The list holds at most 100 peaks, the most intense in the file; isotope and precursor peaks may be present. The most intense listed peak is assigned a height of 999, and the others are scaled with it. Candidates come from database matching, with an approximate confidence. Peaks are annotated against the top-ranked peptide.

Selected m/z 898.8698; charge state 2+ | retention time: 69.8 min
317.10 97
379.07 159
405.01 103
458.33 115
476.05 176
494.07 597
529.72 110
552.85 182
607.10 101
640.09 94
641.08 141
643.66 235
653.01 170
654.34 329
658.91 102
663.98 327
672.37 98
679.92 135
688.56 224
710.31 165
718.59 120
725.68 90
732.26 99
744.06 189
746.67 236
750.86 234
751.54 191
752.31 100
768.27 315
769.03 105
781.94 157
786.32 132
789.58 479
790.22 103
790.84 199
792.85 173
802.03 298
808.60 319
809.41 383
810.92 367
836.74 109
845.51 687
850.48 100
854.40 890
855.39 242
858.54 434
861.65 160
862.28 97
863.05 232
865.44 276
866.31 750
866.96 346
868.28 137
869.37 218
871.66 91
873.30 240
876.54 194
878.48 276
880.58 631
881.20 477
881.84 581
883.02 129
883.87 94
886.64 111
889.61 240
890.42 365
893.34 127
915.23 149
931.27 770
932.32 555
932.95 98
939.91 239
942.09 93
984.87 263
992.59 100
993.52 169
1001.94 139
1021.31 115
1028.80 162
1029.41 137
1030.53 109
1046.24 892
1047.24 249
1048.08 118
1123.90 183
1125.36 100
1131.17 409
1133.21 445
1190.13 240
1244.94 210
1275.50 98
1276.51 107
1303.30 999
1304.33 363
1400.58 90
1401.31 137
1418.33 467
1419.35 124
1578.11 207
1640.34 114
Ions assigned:
| m/z | ion |
|---|---|
| 379.07 | y3 |
| 476.05 | y4-H2O |
| 494.07 | y4 |
| 607.10 | y5 |
| 654.34 | b3 |
| 663.98 | y6 |
| 768.27 | b4 |
| 866.31 | y8 |
| 889.61 | precursor-H2O 2+ |
| 931.27 | b5 |
| 932.32 | b5 M+1 |
| 1046.24 | b6 |
| 1047.24 | b6 M+1 |
| 1133.21 | b7 |
| 1303.30 | b9 |
| 1304.33 | b9 M+1 |
| 1400.58 | b10-H2O |
| 1418.33 | b10 |
| 1419.35 | b10 M+1 |
Suggested sequence: [TMT6plex]-C[Carbamidomethyl]YTNYDSGLDC[Carbamidomethyl]EA
Match confidence: 99%
Other contenders: none found
PTMs: a TMT 6/10/11-plex tag on the N-terminus, carbamidomethylation on C1 and carbamidomethylation on C11
Organism: Mus musculus
Observed mass: 1795.725 Da

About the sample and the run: Organisms in this study: Homo sapiens and Mus musculus. The study asks how loss or mutation of the proteasome shuttle UBQLN2, linked to familial ALS/FTD, changes the proteome of mouse neural tissue. This dataset is one TMT10-plex of hippocampus from Ubqln2 knockout and wild-type littermate male mice. It was split into 12 high-pH reversed-phase fractions, each analysed by SPS-MS3. The sample: material: hippocampus; tmt channels: Ubqln2 knockout and wild type littermates mixed; method: TMT10-plex SPS-MS3, Orbitrap Fusion; fraction: 6. Digestion: trypsin. Fragmentation | CID. The fragment scans are low resolution (about ±0.5 m/z).